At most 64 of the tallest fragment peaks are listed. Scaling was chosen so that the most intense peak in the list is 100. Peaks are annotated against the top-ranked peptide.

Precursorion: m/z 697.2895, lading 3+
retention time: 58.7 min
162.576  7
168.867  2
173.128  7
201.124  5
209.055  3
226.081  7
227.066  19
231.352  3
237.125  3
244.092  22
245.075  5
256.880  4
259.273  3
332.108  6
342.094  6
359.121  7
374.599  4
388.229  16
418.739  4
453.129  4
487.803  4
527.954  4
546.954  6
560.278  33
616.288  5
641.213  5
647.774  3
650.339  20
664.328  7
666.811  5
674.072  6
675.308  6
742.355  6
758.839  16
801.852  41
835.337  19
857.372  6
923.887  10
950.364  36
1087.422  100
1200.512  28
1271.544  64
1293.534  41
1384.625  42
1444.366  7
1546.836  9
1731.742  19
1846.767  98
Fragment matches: 388.229 = y3, 560.278 = y5, 675.308 = y6, 835.337 = y7, 950.364 = y8, 1087.422 = y9, 1200.512 = y10, 1271.544 = y11, 1384.625 = y12, 801.852 = y14^2, 1731.742 = y15, 1846.767 = y16, 923.887 = y16^2, 244.092 = b2, 359.121 = b3, 857.372 = y15-H2O^2, 226.081 = b2-H2O, 227.066 = b2-NH3, 342.094 = b3-NH3, 245.075 = internal-DE, 332.108 = internal-DES
Proposed sequence: DQDESMIALHDC[Carbamidomethyl]N[Deamidated]GDVNR
ID confidence: almost certain
Modified residues: carbamidomethylation on C12 and deamidation on N13
Theoretical neutral mass: 2088.8477 Da
Precursor error: -0.5 ppm
Explained intensity: 75%
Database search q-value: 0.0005
Measured neutral mass: 2088.847 Da

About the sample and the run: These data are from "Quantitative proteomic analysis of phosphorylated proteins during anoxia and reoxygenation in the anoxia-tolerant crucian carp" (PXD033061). The sample was taken from Carassius carassius. Sample details: material: brain; extract: phosphopeptides (TiO2 enrichment). Enzyme: trypsin. Data acquired on Q Exactive.